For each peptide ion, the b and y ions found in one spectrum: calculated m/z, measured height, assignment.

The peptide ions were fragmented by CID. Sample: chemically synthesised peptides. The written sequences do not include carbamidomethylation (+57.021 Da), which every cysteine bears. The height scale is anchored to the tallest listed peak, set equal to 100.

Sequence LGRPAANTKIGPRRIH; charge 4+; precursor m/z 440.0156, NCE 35
  (142.425,1) <y3+++>
  (156.077,2) <y1+>
  (164.111,1) <b3++>
  (171.113,1) <b2+>
  (213.135,1) <y3++>
  (226.810,1) <y5+++>
  (248.156,2) <b5++>
  (283.512,6) <y7+++>
  (283.674,6) <b6++>
  (291.185,1) <y4++>
  (303.847,1) <b9+++>
  (326.210,3) <y8+++>
  (327.214,5) <b3+>
  (340.696,5) <b7++>
  (359.893,8) <y9+++>
  (360.549,2) <b11+++>
  (368.222,7) <y6++>
  (391.219,3) <b8++>
  (392.900,1) <b12+++>
  (397.907,10) <y10+++>
  (421.586,6) <y11+++>
  (424.764,39) <y7++>
  (425.262,25) <y3+>
  (444.933,1) <b13+++>
  (455.267,1) <b9++>
  (477.616,16) <y13+++>
  (488.812,29) <y8++>
  (495.304,6) <b5+>
  (496.967,10) <b14+++>
  (511.809,1) <b10++>
  (529.650,15) <y14+++>
  (534.662,15) <b15+++>
  (539.336,36) <y9++>
  (548.657,100) <y15+++>
  (566.341,15) <b6+>
  (581.363,1) <y4+>
  (588.846,1) <b12++>
  (596.357,23) <y10++>
  (631.876,4) <y11++>
  (666.897,1) <b13++>
  (667.394,1) <y12++>
  (678.416,1) <y5+>
  (680.384,8) <b7+>
  (715.921,3) <y13++>
  (735.437,1) <y6+>
  (781.432,3) <b8+>
  (909.526,1) <b9+>

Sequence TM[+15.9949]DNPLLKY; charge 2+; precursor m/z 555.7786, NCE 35
  (182.081,8) <y1+>
  (249.090,2) <b2+>
  (310.176,15) <y2+>
  (317.202,1) <y5++>
  (364.117,1) <b3+>
  (374.224,1) <y6++>
  (423.260,8) <y3+>
  (431.737,1) <y7++>
  (465.242,100) <b8++>
  (478.160,4) <b4+>
  (505.255,3) <y8++>
  (536.344,2) <y4+>
  (575.213,2) <b5+>
  (633.397,5) <y5+>
  (688.297,12) <b6+>
  (747.440,3) <y6+>
  (801.381,19) <b7+>
  (862.467,12) <y7+>
  (929.476,8) <b8+>
  (1009.502,1) <y8+>

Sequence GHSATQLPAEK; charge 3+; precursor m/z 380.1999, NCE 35
  (147.113,1) <y1+>
  (174.100,1) <y3++>
  (177.082,1) <b4++>
  (195.088,1) <b2+>
  (222.626,32) <y4++>
  (227.606,2) <b5++>
  (276.155,1) <y2+>
  (279.168,6) <y5++>
  (291.635,18) <b6++>
  (343.198,3) <y6++>
  (348.177,70) <b7++>
  (353.157,2) <b4+>
  (393.721,1) <y7++>
  (396.704,1) <b8++>
  (429.240,1) <y8++>
  (432.222,1) <b9++>
  (444.245,100) <y4+>
  (454.204,3) <b5+>
  (472.756,5) <y9++>
  (496.743,1) <b10++>
  (541.285,1) <y10++>
  (557.329,18) <y5+>
  (582.263,11) <b6+>
  (685.388,1) <y6+>
  (695.347,9) <b7+>
  (792.400,1) <b8+>

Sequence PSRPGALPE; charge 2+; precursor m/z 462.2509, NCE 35
  (148.060,1) <y1+>
  (185.092,1) <b2+>
  (219.627,1) <b4++>
  (245.113,81) <y2+>
  (248.137,1) <b5++>
  (283.656,1) <b6++>
  (340.198,3) <b7++>
  (341.193,8) <b3+>
  (358.197,6) <y3+>
  (370.208,1) <y7++>
  (388.724,21) <b8++>
  (413.725,1) <y8++>
  (429.234,1) <y4+>
  (438.246,1) <b4+>
  (486.256,1) <y5+>
  (495.267,1) <b5+>
  (566.305,7) <b6+>
  (583.309,6) <y6+>
  (679.389,100) <b7+>
  (739.410,1) <y7+>
  (776.441,1) <b8+>
  (826.442,1) <y8+>

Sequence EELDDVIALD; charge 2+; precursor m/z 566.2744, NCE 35
  (247.129,18) <y2+>
  (259.092,1) <b2+>
  (318.166,20) <y3+>
  (372.177,1) <b3+>
  (431.250,43) <y4+>
  (487.203,5) <b4+>
  (530.318,19) <y5+>
  (602.230,4) <b5+>
  (645.345,3) <y6+>
  (701.299,53) <b6+>
  (760.372,3) <y7+>
  (814.383,55) <b7+>
  (873.456,2) <y8+>
  (885.420,100) <b8+>
  (998.504,30) <b9+>
  (1002.499,1) <y9+>

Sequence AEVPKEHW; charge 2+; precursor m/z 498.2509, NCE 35
  (201.087,38) <b2+>
  (205.097,8) <y1+>
  (300.150,14) <y4++>
  (300.155,14) <b3+>
  (327.676,1) <b6++>
  (342.156,5) <y2+>
  (348.677,12) <y5++>
  (396.206,9) <b7++>
  (397.208,4) <b4+>
  (398.211,62) <y6++>
  (462.732,6) <y7++>
  (471.199,9) <y3+>
  (525.303,1) <b5+>
  (599.294,4) <y4+>
  (654.346,4) <b6+>
  (696.346,100) <y5+>
  (791.405,20) <b7+>
  (795.415,14) <y6+>
  (924.457,1) <y7+>

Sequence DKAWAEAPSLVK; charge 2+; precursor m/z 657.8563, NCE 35
  (244.129,13) <b2+>
  (246.181,2) <y2+>
  (307.697,1) <y6++>
  (315.166,16) <b3+>
  (351.166,1) <b6++>
  (359.265,1) <y3+>
  (372.219,1) <y7++>
  (446.297,1) <y4+>
  (478.727,1) <b9++>
  (501.246,35) <b4+>
  (535.269,1) <b10++>
  (536.295,2) <y10++>
  (543.350,29) <y5+>
  (572.283,20) <b5+>
  (584.803,1) <b11++>
  (600.343,41) <y11++>
  (614.387,43) <y6+>
  (701.325,12) <b6+>
  (743.430,47) <y7+>
  (772.362,15) <b7+>
  (814.467,100) <y8+>
  (869.415,1) <b8+>
  (956.447,2) <b9+>
  (1000.546,93) <y9+>
  (1069.531,9) <b10+>
  (1071.583,71) <y10+>
  (1168.600,13) <b11+>

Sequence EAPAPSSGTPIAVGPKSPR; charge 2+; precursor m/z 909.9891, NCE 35
  (272.172,1) <y2+>
  (298.140,1) <b3+>
  (359.204,3) <y3+>
  (369.177,1) <b4+>
  (466.230,1) <b5+>
  (487.299,1) <y4+>
  (511.311,1) <y10++>
  (553.262,1) <b6+>
  (561.835,1) <y11++>
  (584.352,6) <y5+>
  (590.346,1) <y12++>
  (633.862,4) <y13++>
  (641.373,30) <y6+>
  (677.378,1) <y14++>
  (697.315,2) <b8+>
  (725.904,65) <y15++>
  (740.441,7) <y7+>
  (761.423,5) <y16++>
  (774.407,2) <b17++>
  (798.363,3) <b9+>
  (809.949,100) <y17++>
  (811.478,18) <y8+>
  (822.933,2) <b18++>
  (845.468,29) <y18++>
  (895.416,3) <b10+>
  (924.562,1) <y9+>
  (1008.500,3) <b11+>
  (1021.615,31) <y10+>
  (1079.537,2) <b12+>
  (1122.663,4) <y11+>
  (1178.605,8) <b13+>
  (1179.684,10) <y12+>
  (1235.627,2) <b14+>
  (1266.716,4) <y13+>
  (1332.679,1) <b15+>
  (1353.749,3) <y14+>
  (1450.801,22) <y15+>
  (1460.774,1) <b16+>
  (1521.838,2) <y16+>
  (1547.806,1) <b17+>
  (1618.891,1) <y17+>
  (1644.859,2) <b18+>

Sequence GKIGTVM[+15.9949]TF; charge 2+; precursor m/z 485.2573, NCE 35
  (166.086,46) <y1+>
  (186.124,18) <b2+>
  (229.142,1) <b5++>
  (267.134,22) <y2+>
  (299.208,8) <b3+>
  (352.194,1) <b7++>
  (356.229,10) <b4+>
  (402.718,80) <b8++>
  (414.169,21) <y3+>
  (457.277,19) <b5+>
  (513.238,9) <y4+>
  (556.345,19) <b6+>
  (614.285,6) <y5+>
  (671.307,8) <y6+>
  (703.381,30) <b7+>
  (784.391,37) <y7+>
  (804.428,100) <b8+>

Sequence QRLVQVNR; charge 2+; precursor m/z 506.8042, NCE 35
  (175.119,35) <y1+>
  (249.163,3) <b4++>
  (285.167,22) <b2+>
  (289.162,14) <y2+>
  (308.182,1) <y5++>
  (313.193,5) <b5++>
  (388.230,24) <y3+>
  (398.251,11) <b3+>
  (419.748,10) <b7++>
  (442.775,32) <y7++>
  (516.289,34) <y4+>
  (615.357,38) <y5+>
  (625.378,33) <b5+>
  (724.446,38) <b6+>
  (728.441,100) <y6+>
  (838.489,56) <b7+>
  (884.542,5) <y7+>